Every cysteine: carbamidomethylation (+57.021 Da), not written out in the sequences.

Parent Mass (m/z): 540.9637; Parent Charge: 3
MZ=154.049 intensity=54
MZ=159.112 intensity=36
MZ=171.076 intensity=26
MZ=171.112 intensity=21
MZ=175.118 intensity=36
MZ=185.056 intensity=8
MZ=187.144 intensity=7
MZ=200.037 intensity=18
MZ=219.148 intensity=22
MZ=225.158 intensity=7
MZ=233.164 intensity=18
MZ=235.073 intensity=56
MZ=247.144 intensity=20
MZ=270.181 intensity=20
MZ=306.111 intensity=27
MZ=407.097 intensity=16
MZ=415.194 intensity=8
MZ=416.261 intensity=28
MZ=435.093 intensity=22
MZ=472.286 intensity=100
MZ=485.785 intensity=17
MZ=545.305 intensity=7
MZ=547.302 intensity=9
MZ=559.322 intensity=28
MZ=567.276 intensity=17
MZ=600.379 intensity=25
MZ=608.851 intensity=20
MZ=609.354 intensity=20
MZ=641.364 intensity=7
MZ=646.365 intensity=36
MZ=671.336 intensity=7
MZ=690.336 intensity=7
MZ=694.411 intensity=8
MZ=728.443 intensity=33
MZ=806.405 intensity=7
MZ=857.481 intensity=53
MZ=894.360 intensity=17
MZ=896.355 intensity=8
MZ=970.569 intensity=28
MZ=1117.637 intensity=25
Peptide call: SM(ox)AVVFIEQKPVTR
Estimated confidence: firm
Modified residues: oxidation on M2 | Calculated mass: 1619.8705 Da | Cleavages seen: 10 of 13 | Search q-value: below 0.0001 | From protein: Protein translocase subunit SecD (secD, Q9HXI1) | Protein positions: 361-374
Peak annotations: 171.076: b2-CH4SO | 171.112: int(AV) | 175.118: y1 | 219.148: int(VF-CO) | 235.073: b2 | 247.144: int(VF) | 270.181: int(AVV) | 306.111: b3 | 472.286: y4 | 485.785: y8++ | 559.322: y9++ | 600.379: y5 | 608.851: y10++ | 609.354: y10++ M+1 | 728.443: y6 | 857.481: y7 | 970.569: y8 | 1117.637: y9
Likely interfering peptide: REELLTSEDELQR/3 at m/z 539.94, with 415.194: b3 | 416.261: y3 | 545.305: y4 | 641.364: b5

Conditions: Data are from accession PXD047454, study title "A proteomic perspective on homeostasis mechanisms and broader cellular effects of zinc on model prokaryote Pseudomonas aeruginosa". Species sampled: Pseudomonas aeruginosa PAO1. The sample: material: cells; medium: M9 minimal medium; time: 16 h (mid-log phase). Enzymatic digestion was performed using trypsin. Acquisition was done on Q Exactive.